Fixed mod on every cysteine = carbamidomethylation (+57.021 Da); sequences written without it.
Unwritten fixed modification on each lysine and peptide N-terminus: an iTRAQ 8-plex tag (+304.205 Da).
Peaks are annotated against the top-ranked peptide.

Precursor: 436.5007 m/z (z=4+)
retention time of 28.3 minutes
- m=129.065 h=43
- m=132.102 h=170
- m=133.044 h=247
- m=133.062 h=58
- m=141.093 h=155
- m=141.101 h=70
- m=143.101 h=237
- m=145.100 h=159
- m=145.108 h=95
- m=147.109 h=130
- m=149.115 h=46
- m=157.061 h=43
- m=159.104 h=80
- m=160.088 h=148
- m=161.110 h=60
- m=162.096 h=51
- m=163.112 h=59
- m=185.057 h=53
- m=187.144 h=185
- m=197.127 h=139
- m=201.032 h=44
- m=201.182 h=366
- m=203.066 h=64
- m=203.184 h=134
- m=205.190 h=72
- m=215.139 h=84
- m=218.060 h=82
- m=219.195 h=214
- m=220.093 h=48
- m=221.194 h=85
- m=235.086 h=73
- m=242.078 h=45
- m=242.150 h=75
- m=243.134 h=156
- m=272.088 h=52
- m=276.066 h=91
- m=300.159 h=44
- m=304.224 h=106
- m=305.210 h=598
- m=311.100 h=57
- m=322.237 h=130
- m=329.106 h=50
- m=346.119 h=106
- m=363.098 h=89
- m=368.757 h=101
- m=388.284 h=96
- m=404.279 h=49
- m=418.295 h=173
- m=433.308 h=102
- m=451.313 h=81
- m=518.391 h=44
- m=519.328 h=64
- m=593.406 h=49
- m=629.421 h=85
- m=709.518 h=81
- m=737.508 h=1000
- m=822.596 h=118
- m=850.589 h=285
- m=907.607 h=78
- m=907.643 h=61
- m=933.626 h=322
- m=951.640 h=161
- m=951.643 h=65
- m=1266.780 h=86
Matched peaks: {"y1 +L": 132.102, "b1 +K": 737.508, "b2 +I": 850.589, "b3 +T": 951.643, "b6 +ISD": 1266.780, "y2-H2O": 242.150, "y2-NH3": 243.134, "y3-NH3": 300.159, "b3-H2O": 933.626, "a1": 709.518, "a2": 822.596, "int CGQ": 346.119, "imm C(cam)": 133.044, "cleaved tag": 305.210}
First choice: KITISDCGQL
Confidence: 99%
Modifications: only the fixed ones; Formula: C61[13C]14H131N19[15N]2O23S; Explained intensity: 41%; Cleavages seen: 5 of 9; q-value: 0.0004; From protein: Peptidyl-prolyl cis-trans isomerase A (Ppia, P17742); Stretches of unproven order: I4-D6, C7-Q9

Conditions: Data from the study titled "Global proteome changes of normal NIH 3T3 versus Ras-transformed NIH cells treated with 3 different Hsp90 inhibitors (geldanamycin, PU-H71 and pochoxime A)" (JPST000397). Taxonomy: Mus musculus. Conditions of this sample: material: cultured fibroblast cells; time: 24 h treatment; medium: DMEM with 10% fetal bovine serum; mixed in run: normal NIH-3T3 and Ras-transformed NIH-3T3 cells treated with vehicle (DMSO), geldanamycin, PU-H71 or pochoxime A. Digestion was done with trypsin. The data come from TripleTOF 5600.